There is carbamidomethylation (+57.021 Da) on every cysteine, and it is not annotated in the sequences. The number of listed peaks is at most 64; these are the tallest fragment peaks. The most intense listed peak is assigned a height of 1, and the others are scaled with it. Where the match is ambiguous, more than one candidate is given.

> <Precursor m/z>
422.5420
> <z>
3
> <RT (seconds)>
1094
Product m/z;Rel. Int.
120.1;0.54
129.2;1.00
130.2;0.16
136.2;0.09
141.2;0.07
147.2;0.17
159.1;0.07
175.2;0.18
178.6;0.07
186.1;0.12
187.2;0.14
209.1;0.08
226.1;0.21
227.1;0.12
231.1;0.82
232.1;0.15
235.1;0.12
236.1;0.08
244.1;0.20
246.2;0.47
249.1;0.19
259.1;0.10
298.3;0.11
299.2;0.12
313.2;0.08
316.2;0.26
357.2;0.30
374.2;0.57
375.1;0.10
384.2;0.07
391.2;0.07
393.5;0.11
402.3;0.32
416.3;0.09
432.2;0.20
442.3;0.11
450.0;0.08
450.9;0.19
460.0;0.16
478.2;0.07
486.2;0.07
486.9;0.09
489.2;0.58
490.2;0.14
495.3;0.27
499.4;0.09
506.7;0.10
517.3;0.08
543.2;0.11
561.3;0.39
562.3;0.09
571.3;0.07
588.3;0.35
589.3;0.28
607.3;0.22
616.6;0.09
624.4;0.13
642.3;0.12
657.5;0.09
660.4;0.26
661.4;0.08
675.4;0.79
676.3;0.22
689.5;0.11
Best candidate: EFADKSVDQAR - confident, 99%
Formula: C53H84N16O20
Precursor mass error: -0.5 ppm
Explained intensity: 40%
Backbone bonds with an ion: 9 of 10
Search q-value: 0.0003
Measured neutral mass: 1264.604 Da
Order not fixed by the main ion series: E1-F2
Ion assignments: immonium F = 120.1, y1 = 175.2, y2 = 246.2, b2-H2O = 259.1, y3-NH3 = 357.2, y3 = 374.2, y3 iso1 = 375.1, y7++ = 402.3, y8++ = 460.0, y9-H2O++ = 486.2, y4 = 489.2, y4 iso1 = 490.2, y9++ = 495.3, y5-NH3 = 571.3, y5 = 588.3, y6 = 675.4, y6 iso1 = 676.3

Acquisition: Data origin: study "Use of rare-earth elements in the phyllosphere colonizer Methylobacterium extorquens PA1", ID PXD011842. Source organism: Methylorubrum extorquens PA1. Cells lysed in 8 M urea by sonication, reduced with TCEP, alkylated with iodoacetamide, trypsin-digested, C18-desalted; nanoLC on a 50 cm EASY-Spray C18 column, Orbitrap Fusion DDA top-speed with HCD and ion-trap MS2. Enzyme: trypsin. Peptides were fragmented with HCD and the spectra were recorded on Orbitrap Fusion. Fragment tolerance: 0.5 m/z.